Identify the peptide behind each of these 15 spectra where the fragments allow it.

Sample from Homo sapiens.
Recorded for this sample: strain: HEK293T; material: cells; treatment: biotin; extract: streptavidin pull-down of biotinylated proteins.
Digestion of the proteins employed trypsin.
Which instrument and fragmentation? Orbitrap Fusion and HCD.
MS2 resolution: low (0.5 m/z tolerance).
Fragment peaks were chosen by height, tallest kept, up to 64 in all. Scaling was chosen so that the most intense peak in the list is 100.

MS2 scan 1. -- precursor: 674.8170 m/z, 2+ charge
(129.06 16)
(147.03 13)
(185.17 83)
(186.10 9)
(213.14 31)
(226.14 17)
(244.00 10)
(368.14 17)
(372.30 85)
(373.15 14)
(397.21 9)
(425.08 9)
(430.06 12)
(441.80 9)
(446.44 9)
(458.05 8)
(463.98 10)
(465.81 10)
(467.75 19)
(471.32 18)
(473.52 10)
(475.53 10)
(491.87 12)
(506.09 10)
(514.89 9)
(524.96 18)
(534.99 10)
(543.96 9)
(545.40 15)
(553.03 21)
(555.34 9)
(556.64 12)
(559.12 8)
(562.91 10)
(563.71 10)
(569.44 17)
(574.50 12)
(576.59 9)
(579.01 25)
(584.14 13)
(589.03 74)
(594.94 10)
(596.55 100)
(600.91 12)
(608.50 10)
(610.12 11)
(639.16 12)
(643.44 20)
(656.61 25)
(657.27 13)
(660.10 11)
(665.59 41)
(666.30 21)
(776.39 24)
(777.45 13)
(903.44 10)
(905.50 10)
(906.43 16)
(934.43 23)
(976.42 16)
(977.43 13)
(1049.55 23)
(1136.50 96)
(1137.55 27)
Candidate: VISDC(pam)EC(cam)VPQK, very likely, 90%
Ion assignments: 147.03 (y1+) | 185.17 (a2+) | 213.14 (b2+) | 372.30 (y3+) | 373.15 (y3+ isotope) | 397.21 (b4-H2O+) | 467.75 (y7++) | 471.32 (y4+) | 665.59 (precursor-H2O++) | 934.43 (y7+) | 1049.55 (y8+) | 1136.50 (y9+) | 1137.55 (y9+ isotope)

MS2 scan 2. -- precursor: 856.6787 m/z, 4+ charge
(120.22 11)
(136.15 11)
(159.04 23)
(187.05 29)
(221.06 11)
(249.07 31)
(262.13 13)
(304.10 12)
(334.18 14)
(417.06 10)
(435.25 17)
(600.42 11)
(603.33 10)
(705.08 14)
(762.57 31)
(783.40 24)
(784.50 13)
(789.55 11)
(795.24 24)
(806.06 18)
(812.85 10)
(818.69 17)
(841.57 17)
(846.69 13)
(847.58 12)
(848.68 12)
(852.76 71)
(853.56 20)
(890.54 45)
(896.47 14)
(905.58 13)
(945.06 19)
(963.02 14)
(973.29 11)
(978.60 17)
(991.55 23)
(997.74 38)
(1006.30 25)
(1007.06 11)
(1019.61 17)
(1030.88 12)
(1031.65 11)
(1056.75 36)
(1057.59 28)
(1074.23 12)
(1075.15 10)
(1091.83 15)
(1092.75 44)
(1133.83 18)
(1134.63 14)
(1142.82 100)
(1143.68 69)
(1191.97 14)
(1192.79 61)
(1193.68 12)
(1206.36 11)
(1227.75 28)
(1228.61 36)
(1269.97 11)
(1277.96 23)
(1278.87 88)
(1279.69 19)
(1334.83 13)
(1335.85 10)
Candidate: GEFTGTYITAVTATSNEIKESPLHGTQNTIN(deam)K, toss-up, 50%; alternatively other, toss-up, 50%
Ion assignments: 120.22 (immonium F) | 136.15 (immonium Y) | 159.04 (a2+) | 187.05 (b2+) | 262.13 (y2+) | 334.18 (b3+) | 435.25 (b4+) | 705.08 (y19+++) | 795.24 (y22+++) | 890.54 (y25+++) | 905.58 (y16++) | 1006.30 (y18++) | 1056.75 (y19++) | 1142.82 (y21++) | 1191.97 (y22++) | 1206.36 (b23++) | 1227.75 (y23++) | 1334.83 (y25++)

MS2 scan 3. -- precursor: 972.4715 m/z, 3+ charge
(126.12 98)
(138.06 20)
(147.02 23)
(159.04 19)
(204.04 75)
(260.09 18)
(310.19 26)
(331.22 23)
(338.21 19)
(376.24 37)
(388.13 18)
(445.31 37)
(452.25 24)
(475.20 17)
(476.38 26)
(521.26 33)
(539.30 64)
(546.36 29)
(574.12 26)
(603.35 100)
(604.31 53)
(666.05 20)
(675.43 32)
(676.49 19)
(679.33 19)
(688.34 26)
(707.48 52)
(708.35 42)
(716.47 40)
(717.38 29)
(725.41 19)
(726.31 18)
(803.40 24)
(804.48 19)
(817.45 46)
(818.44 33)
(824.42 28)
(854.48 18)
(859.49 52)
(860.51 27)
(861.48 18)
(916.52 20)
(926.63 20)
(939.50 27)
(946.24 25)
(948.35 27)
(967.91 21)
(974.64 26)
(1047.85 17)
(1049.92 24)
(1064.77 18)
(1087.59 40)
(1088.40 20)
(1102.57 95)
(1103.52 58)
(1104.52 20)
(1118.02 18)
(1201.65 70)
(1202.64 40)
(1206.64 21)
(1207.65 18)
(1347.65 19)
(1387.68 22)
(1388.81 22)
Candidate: no confident match

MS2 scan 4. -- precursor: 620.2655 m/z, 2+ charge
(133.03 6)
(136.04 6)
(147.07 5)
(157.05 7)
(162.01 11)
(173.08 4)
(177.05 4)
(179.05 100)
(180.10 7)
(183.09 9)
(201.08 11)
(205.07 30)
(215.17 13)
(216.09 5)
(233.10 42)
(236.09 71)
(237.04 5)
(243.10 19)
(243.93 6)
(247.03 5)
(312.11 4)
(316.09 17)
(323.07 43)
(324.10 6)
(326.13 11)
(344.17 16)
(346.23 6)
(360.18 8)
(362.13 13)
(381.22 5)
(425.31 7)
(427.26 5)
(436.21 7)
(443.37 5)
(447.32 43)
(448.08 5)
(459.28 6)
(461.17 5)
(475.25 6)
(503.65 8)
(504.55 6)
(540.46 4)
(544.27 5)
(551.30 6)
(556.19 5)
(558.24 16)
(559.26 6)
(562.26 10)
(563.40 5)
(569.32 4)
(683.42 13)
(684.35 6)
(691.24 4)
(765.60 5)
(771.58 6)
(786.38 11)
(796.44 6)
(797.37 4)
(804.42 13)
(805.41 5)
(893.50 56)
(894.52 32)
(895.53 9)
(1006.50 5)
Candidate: IETVDMDISGC(cam), near certain, 99%
Ion assignments: 162.01 (y1-NH3+) | 179.05 (y1+) | 215.17 (a2+) | 236.09 (y2+) | 243.10 (b2+) | 316.09 (a3+) | 323.07 (y3+) | 326.13 (b3-H2O+) | 344.17 (b3+) | 425.31 (b4-H2O+) | 436.21 (y4+) | 443.37 (b4+) | 551.30 (y5+) | 558.24 (b5+) | 559.26 (b5+ isotope) | 786.38 (b7-H2O+) | 804.42 (b7+) | 805.41 (b7+ isotope)

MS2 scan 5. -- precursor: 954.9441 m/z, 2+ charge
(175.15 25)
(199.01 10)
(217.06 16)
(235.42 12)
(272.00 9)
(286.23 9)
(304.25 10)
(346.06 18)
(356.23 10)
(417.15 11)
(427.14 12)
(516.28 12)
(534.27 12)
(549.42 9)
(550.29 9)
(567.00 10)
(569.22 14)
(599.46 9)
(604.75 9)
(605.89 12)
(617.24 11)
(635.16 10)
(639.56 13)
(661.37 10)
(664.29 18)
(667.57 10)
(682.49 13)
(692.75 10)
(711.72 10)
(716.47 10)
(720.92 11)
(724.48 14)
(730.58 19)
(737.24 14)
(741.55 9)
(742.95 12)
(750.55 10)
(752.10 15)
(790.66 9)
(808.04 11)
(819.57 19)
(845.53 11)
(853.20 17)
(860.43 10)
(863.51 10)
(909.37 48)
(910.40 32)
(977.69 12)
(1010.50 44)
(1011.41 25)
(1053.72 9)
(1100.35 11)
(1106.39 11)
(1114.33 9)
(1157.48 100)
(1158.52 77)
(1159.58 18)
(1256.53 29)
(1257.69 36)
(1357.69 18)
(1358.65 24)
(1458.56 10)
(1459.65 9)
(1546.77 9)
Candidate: no reliable match

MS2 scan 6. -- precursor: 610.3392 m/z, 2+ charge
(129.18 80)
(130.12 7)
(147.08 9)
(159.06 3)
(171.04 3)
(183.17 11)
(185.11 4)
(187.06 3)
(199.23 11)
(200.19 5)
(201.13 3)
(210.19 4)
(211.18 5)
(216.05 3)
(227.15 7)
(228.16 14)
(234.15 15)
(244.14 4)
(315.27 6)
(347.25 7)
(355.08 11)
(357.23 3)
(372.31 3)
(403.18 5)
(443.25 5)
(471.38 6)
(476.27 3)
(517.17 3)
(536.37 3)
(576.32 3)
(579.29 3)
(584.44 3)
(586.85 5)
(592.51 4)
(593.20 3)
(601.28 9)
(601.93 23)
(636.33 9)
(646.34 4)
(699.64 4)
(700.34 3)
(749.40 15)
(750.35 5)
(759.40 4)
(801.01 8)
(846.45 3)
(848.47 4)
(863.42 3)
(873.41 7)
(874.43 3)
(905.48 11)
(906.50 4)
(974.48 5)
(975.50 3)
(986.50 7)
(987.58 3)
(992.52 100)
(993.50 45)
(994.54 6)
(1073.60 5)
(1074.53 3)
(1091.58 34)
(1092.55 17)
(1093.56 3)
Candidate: KAC(pam)LSALSEVK, likely, 75%; alternatively VQSGVVINFEK, long shot, 10%; alternatively other, long shot, 15%
Ion assignments (first sequence): 129.18 (y1-H2O+) | 147.08 (y1+) | 183.17 (b2-NH3+) | 228.16 (y2-H2O+) | 601.28 (precursor-H2O++) | 646.34 (y6+) | 846.45 (y8+) | 974.48 (b9+) | 975.50 (b9+ isotope) | 1091.58 (y10+) | 1092.55 (y10+ isotope)

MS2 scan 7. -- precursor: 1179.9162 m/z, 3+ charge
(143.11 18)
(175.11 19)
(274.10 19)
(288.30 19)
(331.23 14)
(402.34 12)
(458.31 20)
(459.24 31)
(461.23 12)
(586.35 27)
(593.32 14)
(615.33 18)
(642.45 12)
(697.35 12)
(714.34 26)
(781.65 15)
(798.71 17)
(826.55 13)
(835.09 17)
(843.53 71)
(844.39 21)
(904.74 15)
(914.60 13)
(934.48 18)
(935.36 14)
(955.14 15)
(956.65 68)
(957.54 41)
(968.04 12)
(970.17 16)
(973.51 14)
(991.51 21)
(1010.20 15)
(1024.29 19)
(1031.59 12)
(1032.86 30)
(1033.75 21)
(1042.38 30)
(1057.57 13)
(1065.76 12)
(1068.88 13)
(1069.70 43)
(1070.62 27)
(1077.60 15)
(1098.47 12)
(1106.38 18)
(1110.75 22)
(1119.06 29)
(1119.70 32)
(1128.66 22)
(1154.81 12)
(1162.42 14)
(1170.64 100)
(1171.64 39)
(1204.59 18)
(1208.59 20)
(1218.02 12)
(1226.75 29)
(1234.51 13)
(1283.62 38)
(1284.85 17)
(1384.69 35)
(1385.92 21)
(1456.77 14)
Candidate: LC(cam)QPEGIHIC(cam)DGTE(cam)AENTATLTLLEQQGLIR, long shot, 30%; alternatively LC(cam)QPEGIHIC(cam)DGTEAE(cam)NTATLTLLEQQGLIR, long shot, 30%; alternatively LC(cam)QPEGIHIC(cam)D(cam)GTEAENTATLTLLEQQGLIR, long shot, 10%; alternatively other, long shot, 30%
Ion assignments (first sequence): 175.11 (y1+) | 274.10 (b2+) | 288.30 (y2+) | 402.34 (b3+) | 458.31 (y4+) | 586.35 (y5+) | 642.45 (y11++) | 697.35 (y6-NH3+) | 714.34 (y6+) | 843.53 (y7+) | 844.39 (y7+ isotope) | 934.48 (b16++) | 956.65 (y8+) | 957.54 (y8+ isotope) | 991.51 (b17++) | 1031.59 (b9-NH3+) | 1042.38 (b18++) | 1069.70 (y9+) | 1070.62 (y9+ isotope) | 1077.60 (b19++) | 1119.06 (b20-H2O++) | 1170.64 (y10+) | 1171.64 (y10+ isotope) | 1208.59 (b10+) | 1283.62 (y11+) | 1384.69 (y12+)

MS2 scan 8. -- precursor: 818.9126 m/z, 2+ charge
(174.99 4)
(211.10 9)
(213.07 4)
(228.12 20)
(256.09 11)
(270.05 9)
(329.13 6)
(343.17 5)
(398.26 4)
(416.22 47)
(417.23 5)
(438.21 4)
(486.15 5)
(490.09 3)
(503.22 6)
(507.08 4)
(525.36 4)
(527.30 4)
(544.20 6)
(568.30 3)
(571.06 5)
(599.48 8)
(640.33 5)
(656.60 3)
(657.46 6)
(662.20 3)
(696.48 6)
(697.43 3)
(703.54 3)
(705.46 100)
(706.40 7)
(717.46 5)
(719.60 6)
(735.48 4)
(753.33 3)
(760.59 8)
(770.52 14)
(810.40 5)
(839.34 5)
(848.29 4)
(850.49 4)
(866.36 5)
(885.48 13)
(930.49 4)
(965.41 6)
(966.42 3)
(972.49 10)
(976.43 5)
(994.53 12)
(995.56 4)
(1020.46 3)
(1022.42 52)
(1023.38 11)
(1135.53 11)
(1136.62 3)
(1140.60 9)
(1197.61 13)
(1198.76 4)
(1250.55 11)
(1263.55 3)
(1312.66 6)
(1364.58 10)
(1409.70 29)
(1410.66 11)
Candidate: VQPDGPASN(deam)LLQPGDK, near certain, 98%
Ion assignments: 211.10 (b2-NH3+) | 228.12 (b2+) | 398.26 (y4-H2O+) | 416.22 (y4+) | 417.23 (y4+ isotope) | 527.30 (y5-NH3+) | 544.20 (y5+) | 599.48 (y12++) | 640.33 (y6-NH3+) | 657.46 (y6+) | 705.46 (y14++) | 735.48 (b8-NH3+) | 753.33 (y7-NH3+) | 770.52 (y7+) | 850.49 (b9-NH3+) | 885.48 (y8+) | 972.49 (y9+) | 1140.60 (y11+) | 1197.61 (y12+) | 1198.76 (y12+ isotope) | 1312.66 (y13+) | 1409.70 (y14+) | 1410.66 (y14+ isotope)

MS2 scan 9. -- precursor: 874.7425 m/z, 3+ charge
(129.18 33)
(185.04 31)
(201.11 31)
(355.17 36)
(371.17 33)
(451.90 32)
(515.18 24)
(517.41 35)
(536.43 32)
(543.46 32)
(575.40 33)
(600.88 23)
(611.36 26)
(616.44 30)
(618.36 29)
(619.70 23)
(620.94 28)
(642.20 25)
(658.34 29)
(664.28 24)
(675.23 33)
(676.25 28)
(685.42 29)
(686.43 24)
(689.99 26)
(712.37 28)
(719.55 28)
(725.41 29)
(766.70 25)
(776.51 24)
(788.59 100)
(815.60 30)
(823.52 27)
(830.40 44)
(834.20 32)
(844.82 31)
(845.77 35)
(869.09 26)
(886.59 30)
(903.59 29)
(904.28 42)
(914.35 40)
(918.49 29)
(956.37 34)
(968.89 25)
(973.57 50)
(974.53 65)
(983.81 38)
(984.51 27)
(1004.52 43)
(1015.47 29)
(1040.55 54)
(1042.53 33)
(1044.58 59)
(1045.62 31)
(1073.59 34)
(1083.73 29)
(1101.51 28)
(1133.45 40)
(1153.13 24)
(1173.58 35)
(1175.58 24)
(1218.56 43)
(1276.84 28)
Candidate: AH(cam)EPTYFTVDC(cam)AEAGQGDVSIGIK, toss-up, 50%; alternatively AHE(cam)PTYFTVDC(cam)AEAGQGDVSIGIK, long shot, 20%; alternatively other, long shot, 30%
Ion assignments (first sequence): 129.18 (y1-H2O+) | 517.41 (y5+) | 616.44 (y6+) | 689.99 (b11++) | 725.41 (b12++) | 788.59 (y8+) | 869.09 (precursor-H2O+++) | 973.57 (y10+) | 1004.52 (b8+) | 1015.47 (y19++) | 1044.58 (y11+) | 1045.62 (y11+ isotope) | 1173.58 (y12+) | 1218.56 (b10+)

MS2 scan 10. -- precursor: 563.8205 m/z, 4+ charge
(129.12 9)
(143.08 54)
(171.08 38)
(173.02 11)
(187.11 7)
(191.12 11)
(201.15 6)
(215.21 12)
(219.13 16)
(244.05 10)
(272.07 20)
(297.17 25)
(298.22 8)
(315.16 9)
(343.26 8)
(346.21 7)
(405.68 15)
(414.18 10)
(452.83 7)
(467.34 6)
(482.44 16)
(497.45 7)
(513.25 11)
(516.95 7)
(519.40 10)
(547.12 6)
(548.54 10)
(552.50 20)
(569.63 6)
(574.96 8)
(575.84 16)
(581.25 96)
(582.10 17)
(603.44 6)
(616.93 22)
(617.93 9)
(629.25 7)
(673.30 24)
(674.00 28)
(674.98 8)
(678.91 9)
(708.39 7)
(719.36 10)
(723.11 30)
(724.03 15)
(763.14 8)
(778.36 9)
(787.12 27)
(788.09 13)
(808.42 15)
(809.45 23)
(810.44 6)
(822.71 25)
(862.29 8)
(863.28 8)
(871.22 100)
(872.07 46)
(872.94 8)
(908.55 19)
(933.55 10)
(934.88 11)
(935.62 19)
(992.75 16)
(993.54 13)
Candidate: R(me)PNQALLENIALYLTHMLK, very likely, 85%; alternatively other, long shot, 15%
Ion assignments: 129.12 (y1-H2O+) | 143.08 (a1+) | 315.16 (y5++) | 516.95 (b9-H2O++) | 581.25 (b5+) | 582.10 (b5+ isotope) | 629.25 (y5+) | 723.11 (y12++) | 908.55 (a8+)

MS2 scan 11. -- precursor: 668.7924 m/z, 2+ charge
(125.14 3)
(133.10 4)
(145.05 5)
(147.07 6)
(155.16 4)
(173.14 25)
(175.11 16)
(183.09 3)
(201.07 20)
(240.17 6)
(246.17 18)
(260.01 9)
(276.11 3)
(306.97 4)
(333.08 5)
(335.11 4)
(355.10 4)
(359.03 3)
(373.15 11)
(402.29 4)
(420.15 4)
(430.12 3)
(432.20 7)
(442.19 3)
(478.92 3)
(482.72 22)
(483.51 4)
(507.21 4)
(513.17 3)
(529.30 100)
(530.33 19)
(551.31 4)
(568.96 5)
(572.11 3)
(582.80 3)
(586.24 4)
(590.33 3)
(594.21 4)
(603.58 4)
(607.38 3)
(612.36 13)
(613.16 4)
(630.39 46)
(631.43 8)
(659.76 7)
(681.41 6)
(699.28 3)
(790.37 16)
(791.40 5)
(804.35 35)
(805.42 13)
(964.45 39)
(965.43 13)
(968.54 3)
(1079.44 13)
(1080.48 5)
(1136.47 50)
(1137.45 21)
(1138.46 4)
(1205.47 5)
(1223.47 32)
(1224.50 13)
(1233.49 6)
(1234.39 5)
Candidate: LSGDC(cam)C(pam)TPWAR, very likely, 90%
Ion assignments: 173.14 (a2+) | 175.11 (y1+) | 183.09 (b2-H2O+) | 201.07 (b2+) | 240.17 (b3-H2O+) | 246.17 (y2+) | 355.10 (b4-H2O+) | 373.15 (b4+) | 432.20 (y3+) | 482.72 (y7++) | 529.30 (y4+) | 530.33 (y4+ isotope) | 612.36 (y5-H2O+ or y10++) | 630.39 (y5+) | 631.43 (y5+ isotope) | 659.76 (precursor-H2O++) | 790.37 (b7-H2O+) | 791.40 (b7-H2O+ isotope) | 804.35 (y6+) | 805.42 (y6+ isotope) | 964.45 (y7+) | 965.43 (y7+ isotope) | 1079.44 (y8+) | 1080.48 (y8+ isotope) | 1136.47 (y9+) | 1137.45 (y9+ isotope) | 1205.47 (y10-H2O+) | 1223.47 (y10+) | 1224.50 (y10+ isotope)

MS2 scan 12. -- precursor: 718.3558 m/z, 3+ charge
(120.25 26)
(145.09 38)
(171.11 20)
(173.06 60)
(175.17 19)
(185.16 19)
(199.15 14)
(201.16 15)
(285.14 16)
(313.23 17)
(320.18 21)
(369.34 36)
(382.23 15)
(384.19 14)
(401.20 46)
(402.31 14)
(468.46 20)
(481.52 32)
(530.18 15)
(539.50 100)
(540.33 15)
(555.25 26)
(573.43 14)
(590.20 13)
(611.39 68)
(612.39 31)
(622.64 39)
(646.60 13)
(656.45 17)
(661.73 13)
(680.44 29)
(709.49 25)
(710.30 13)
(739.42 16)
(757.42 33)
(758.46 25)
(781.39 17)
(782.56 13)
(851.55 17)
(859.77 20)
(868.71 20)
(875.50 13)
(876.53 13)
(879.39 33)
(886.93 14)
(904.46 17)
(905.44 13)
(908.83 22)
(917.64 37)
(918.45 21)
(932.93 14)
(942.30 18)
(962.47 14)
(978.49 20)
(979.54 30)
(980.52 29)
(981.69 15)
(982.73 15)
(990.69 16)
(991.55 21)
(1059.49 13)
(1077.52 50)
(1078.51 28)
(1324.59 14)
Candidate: TAFPSKLETTPTTS(ph)PLPER, near certain, 98%
Ion assignments: 145.09 (a2+) | 173.06 (b2+) | 175.17 (y1+) | 201.16 (y3++) | 320.18 (b3+) | 384.19 (y3-NH3+) | 401.20 (y3+) | 402.31 (y3+ isotope) | 539.50 (y9++) | 590.20 (y10++) | 611.39 (y5+) | 612.39 (y5+ isotope) | 680.44 (y6-H3PO4+) | 781.39 (y7-H3PO4+) | 879.39 (y7+) | 917.64 (y16++) | 962.47 (y8-H2O+) | 979.54 (y9-H3PO4+) | 1059.49 (y9-H2O+ or b10-NH3+) | 1077.52 (y9+) | 1078.51 (y9+ isotope)

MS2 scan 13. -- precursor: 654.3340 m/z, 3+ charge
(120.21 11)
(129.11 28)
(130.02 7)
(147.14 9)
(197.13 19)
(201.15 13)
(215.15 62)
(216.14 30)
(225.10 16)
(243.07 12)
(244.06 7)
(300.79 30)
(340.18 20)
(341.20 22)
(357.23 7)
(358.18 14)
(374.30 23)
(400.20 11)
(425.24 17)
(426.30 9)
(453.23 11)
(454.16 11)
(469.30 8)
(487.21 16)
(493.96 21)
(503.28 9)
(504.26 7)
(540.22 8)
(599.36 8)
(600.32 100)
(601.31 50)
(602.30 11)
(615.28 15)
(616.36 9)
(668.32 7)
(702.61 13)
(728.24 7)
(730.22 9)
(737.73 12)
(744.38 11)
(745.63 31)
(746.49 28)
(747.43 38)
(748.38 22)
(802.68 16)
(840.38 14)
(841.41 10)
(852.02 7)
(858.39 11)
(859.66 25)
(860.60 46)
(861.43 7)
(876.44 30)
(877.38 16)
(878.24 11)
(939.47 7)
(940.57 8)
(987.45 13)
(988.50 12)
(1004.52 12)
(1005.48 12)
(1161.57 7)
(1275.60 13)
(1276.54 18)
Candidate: ELDISKN(deam)GVQEFPENIK, very likely, 95%
Ion assignments: 120.21 (immonium F) | 129.11 (y1-H2O+) | 147.14 (y1+) | 215.15 (a2+) | 225.10 (b2-H2O+) | 243.07 (b2+) | 300.79 (y5++) | 340.18 (b3-H2O+) | 357.23 (y3-NH3+) | 358.18 (b3+) | 374.30 (y3+) | 453.23 (b4-H2O+) | 493.96 (y8-H2O++) | 503.28 (y4+) | 540.22 (b5-H2O+) | 600.32 (y5+) | 601.31 (y5+ isotope) | 668.32 (b6-H2O+) | 702.61 (y12++) | 745.63 (y13++) | 747.43 (y6+) | 748.38 (y6+ isotope) | 802.68 (y14++) | 840.38 (b8-H2O+) | 858.39 (b8+) | 876.44 (y7+) | 877.38 (y7+ isotope) | 939.47 (b9-H2O+) | 940.57 (b9-NH3+) | 1004.52 (y8+) | 1275.60 (y11+)

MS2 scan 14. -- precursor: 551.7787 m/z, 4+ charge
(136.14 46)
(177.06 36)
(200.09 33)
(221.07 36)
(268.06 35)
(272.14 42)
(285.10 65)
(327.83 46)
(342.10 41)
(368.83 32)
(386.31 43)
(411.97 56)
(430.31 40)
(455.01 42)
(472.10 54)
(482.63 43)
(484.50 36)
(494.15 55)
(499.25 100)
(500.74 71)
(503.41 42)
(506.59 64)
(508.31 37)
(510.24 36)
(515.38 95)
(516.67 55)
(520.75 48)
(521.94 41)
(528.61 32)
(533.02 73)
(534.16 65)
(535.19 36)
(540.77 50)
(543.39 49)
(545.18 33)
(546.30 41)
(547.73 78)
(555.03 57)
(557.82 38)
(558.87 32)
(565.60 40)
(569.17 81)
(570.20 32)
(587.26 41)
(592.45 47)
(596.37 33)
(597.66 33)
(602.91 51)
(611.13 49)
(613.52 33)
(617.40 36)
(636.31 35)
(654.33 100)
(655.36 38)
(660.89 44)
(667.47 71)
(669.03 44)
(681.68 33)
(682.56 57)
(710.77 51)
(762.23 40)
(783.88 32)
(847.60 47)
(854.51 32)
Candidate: no reliable match

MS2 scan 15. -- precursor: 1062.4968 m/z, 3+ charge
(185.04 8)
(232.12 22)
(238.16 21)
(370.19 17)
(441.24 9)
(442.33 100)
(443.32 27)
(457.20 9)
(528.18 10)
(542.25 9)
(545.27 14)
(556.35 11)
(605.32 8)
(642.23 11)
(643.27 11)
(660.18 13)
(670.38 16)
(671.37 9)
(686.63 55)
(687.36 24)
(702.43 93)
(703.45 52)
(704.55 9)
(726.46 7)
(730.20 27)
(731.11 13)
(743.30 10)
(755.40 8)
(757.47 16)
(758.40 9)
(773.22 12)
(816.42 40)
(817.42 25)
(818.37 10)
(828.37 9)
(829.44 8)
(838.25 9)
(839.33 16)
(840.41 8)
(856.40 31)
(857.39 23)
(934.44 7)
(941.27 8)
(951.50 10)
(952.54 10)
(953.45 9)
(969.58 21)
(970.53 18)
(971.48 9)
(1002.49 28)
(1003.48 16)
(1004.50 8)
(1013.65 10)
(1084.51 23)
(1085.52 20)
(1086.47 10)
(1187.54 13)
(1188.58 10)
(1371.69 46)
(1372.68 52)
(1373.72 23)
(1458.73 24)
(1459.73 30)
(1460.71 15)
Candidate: TPSQQSNILDN(deam)GQEDVSPSGQWNPYPLGR, likely, 75%; alternatively TPSQQSNILDNGQEDVSPSGQWN(deam)PYPLGR, long shot, 5%; alternatively TPSQQSNILDNGQ(deam)EDVSPSGQWNPYPLGR, long shot, 5%; alternatively other, long shot, 15%
Ion assignments (first sequence): 232.12 (y2+) | 442.33 (y4+) | 443.32 (y4+ isotope) | 542.25 (b5+) | 605.32 (y5+) | 686.63 (y12++) | 702.43 (y6+) | 703.45 (y6+ isotope) | 726.46 (b7-NH3+) | 743.30 (b7+) | 757.47 (b14++) | 816.42 (y7+) | 817.42 (y7+ isotope) | 839.33 (b8-NH3+) | 840.41 (b8-NH3+ isotope) | 856.40 (b8+) | 951.50 (b9-H2O+) | 952.54 (b9-NH3+) | 969.58 (b9+) | 1002.49 (y8+) | 1003.48 (y8+ isotope) | 1084.51 (b10+) | 1085.52 (b10+ isotope) | 1187.54 (y10+) | 1188.58 (y10+ isotope) | 1371.69 (y12+) | 1372.68 (b25++) | 1458.73 (y13+)